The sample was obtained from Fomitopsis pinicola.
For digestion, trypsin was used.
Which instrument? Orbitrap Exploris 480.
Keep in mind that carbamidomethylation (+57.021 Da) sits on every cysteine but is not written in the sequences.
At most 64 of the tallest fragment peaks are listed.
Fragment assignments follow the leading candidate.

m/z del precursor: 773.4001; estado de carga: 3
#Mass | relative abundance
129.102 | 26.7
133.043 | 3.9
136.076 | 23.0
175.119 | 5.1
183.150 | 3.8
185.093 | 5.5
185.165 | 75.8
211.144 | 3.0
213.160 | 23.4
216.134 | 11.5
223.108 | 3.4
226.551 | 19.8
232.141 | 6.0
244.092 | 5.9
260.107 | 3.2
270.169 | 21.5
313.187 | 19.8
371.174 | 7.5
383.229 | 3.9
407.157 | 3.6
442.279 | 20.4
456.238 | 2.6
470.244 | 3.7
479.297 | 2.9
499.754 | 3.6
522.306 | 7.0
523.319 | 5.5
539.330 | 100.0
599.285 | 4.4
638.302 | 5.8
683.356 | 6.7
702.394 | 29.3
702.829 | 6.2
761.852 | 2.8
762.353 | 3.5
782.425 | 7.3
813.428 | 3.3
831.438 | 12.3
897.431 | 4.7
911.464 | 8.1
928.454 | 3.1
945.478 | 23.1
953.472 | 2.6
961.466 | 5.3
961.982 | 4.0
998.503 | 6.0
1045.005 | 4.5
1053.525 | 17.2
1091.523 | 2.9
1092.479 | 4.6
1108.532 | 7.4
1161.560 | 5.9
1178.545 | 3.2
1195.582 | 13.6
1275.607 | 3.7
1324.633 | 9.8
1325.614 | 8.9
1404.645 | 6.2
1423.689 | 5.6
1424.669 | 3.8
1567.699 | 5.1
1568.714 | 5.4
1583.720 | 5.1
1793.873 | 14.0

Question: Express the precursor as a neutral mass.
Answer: It is 2317.178 Da, since (m/z − 1.00728) × 3 gives that value.

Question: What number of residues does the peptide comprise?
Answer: Number of residues: 20.

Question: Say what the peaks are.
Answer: 175.119 (y1 +R) | 232.141 (y2 +G) | 442.279 (y4 +PL) | 539.330 (y5 +P) | 270.169 (y5 2+) | 702.394 (y6 +Y) | 831.438 (y7 +E) | 945.478 (y8 +N) | 1195.582 (y10 +SY) | 1423.689 (y12 +VE) | 1583.720 (y13 +C) | 897.431 (y15 2+ +PL) | 1053.525 (y18 2+ +PSK) | 213.160 (b2 +LV) | 522.306 (y5-NH3) | 813.428 (y7-H2O) | 928.454 (y8-NH3) | 1091.523 (y9-NH3) | 1178.545 (y10-NH3) | 1045.005 (y18-NH3 2+) | 185.165 (a2) | 183.150 (internal-PL-CO) | 185.093 (internal-PS) | 211.144 (internal-PL) | 216.134 (internal-SK) | 244.092 (internal-NE) | 260.107 (internal-CV) | 313.187 (internal-PSK) | 371.174 (internal-PLC) | 407.157 (internal-YNE) | 470.244 (internal-PLCV) | 599.285 (internal-PLCVE) | 683.356 (internal-PSKPLC) | 133.043 (imm(C(cam))) | 136.076 (imm(Y))

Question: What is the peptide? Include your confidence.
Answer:
#1 LVPSKPLCVESYNEYPPLGR | 99%

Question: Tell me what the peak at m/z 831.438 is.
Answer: The peak at m/z 831.438 is assigned to y7, which represents the last 7 residues (EYPPLGR), charge 1+.

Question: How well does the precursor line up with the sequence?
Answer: With a calculated m/z of 773.3998, the error comes to +0.4 ppm.

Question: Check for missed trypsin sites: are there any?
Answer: No, none.

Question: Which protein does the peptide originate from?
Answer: Elongation factor 1-alpha (FOMPIDRAFT_1021956, S8EGQ5, Fomitopsis schrenkii), residues 402 to 421.